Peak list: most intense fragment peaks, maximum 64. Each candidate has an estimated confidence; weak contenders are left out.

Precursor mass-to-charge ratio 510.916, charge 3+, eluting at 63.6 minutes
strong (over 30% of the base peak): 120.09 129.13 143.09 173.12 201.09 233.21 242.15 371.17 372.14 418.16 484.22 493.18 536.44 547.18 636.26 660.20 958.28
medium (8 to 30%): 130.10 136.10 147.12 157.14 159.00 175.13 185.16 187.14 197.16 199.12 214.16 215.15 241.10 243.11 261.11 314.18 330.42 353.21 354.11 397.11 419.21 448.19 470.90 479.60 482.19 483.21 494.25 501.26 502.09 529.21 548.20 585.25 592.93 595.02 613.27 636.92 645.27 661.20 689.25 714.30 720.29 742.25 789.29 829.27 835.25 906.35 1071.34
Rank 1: (cam)-IAELEEELENER
ID confidence: weak
Could also be: IAE(cam)LEEELENER - very weak
These differ only in where the modification sits.
Labelled peaks for the first candidate: y1 +R (175.13); y3 +NE (418.16); y4 +E (547.18); y5 +L (660.20); y6 +E (789.29); y10^2 (645.27); b2 +(cam)-IA (242.15); b3 +E (371.17); b4 +L (484.22); b5 +E (613.27); b6 +E (742.25); b8^2 +EL (493.18); y4-H2O (529.21); b3-H2O (353.21); a1 (143.09); a2 (214.16); a5 (585.25); y3 isotope (419.21); y4 isotope (548.20); y5 isotope (661.20)

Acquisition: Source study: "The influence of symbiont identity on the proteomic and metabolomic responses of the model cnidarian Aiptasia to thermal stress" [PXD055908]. The sample was obtained from Exaiptasia diaphana. Proteolysis was carried out with trypsin. Setup: Orbitrap Fusion Lumos, HCD. MS2 resolution: low (0.5 m/z tolerance).